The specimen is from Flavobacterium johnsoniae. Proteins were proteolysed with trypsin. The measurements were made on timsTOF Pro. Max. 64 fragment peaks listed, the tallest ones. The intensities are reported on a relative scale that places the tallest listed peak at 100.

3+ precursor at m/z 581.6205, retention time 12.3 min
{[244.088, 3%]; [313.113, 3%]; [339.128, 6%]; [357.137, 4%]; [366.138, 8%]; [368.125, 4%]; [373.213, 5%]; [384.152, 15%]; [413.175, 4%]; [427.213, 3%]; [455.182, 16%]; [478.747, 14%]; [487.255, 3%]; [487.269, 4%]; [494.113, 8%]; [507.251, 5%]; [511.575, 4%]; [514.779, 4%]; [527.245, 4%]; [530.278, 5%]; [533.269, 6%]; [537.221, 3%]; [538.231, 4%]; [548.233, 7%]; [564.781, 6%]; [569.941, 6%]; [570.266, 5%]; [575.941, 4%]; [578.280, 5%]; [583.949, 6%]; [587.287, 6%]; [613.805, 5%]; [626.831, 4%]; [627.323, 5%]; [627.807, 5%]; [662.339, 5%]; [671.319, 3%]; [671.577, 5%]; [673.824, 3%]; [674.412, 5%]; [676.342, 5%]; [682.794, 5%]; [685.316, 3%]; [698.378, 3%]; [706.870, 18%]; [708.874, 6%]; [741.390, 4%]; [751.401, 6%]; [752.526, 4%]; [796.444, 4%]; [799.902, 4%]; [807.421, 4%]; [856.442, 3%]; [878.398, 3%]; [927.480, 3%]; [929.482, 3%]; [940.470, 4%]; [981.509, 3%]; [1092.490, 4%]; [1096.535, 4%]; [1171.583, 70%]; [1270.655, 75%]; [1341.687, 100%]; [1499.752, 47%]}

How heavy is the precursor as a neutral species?
The value is 1741.840 Da, the product of (m/z − 1.00728) and 3.

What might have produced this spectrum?
1) ENSAAVNTPRTDNTPR | 99%

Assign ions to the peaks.
mz,ion
313.11,b3-H2O
373.21,y3
384.15,b4-H2O
455.18,b5-H2O
478.75,y8(2+)
487.26,y4
575.94,prec-NH3(3+)
626.83,y11-H2O(2+)
627.32,y11-NH3(2+)
662.34,y12-H2O(2+)
685.32,y6-H2O
706.87,y13(2+)
741.39,y14-H2O(2+)
1171.58,y10
1270.66,y11
1341.69,y12
1499.75,y14

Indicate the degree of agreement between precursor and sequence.
A theoretical m/z of 581.6187 puts the error at +3.1 ppm.

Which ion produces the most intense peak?
Peak m/z 1341.687 -> y12: the last 12 residues (AVNTPRTDNTPR), charge 1+.

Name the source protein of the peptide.
DUF3300 domain-containing protein (SAMN05444388_102334, A0A1M5J0N9), residues 297 to 312.

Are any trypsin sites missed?
1, after R10.